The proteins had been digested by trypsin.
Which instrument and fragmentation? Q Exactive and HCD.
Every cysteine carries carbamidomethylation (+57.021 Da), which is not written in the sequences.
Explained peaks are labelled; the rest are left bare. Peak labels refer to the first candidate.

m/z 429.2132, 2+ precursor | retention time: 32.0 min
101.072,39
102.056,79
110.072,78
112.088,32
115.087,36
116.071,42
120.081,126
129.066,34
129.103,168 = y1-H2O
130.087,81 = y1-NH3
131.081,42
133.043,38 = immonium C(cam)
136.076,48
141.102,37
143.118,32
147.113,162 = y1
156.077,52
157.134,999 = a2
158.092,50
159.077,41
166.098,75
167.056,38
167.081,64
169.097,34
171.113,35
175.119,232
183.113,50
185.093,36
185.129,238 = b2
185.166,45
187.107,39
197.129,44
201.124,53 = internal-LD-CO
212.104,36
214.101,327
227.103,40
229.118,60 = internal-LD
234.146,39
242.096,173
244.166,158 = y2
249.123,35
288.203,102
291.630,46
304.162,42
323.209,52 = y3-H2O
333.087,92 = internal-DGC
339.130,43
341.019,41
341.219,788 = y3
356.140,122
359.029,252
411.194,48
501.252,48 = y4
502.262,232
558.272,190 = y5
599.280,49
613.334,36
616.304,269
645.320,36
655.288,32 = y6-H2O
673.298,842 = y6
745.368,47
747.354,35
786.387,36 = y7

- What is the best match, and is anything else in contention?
  ALDGCPPK (almost certain)

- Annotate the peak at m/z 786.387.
  The ion y7 gives the peak at m/z 786.387; it corresponds to the last 7 residues (LDGCPPK), charge 1+.

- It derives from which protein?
  Pre-mRNA-splicing factor SYF1 (XAB2, Q9HCS7, Homo sapiens), residues 583 to 590 (other genes whose proteins hold it: 12).

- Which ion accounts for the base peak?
  That's a2 at m/z 157.134, in other words the first 2 residues (AL), charge 1+, minus CO.